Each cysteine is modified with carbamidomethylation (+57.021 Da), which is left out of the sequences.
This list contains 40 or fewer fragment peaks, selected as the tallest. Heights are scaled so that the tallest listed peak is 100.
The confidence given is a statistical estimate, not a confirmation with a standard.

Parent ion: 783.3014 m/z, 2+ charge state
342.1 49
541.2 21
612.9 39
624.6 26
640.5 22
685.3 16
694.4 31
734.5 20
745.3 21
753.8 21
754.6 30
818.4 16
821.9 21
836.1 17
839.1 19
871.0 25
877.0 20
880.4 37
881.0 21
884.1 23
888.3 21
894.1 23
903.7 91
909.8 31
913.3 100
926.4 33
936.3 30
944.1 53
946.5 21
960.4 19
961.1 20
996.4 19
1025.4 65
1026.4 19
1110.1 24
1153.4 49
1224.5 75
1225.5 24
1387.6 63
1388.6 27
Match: DNHWDEEVQAYC
Reliability: 90%
Competing matches: none found
Mods: only the fixed ones
Molecular formula: C66H88N18O25S
Error: -0.4 ppm
Bonds covered: 5 of 11
Protein: Probable mannosyl-oligosaccharide glucosidase (SPAC6G10.09, O14255)
Precursor neutral mass: 1564.588 Da
Peak labels: 342.1 = y2; 541.2 = y4; 612.9 = b10^2+; 694.4 = b11^2+; 926.4 = b7; 996.4 = y8-NH3; 1025.4 = b8; 1026.4 = b8 iso1; 1153.4 = b9; 1224.5 = b10; 1225.5 = b10 iso1; 1387.6 = b11; 1388.6 = b11 iso1

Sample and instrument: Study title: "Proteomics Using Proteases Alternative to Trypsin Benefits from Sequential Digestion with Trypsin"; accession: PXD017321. Species of origin: Schizosaccharomyces pombe OY26. Recorded for this sample: strain: oy26; material: whole cell lysate; extract: in-gel digest with AspN. Proteins were cut into peptides with Asp-N. Run on LTQ Orbitrap Elite, fragmented with CID. Fragment masses are of low resolution, good to about 0.5 m/z.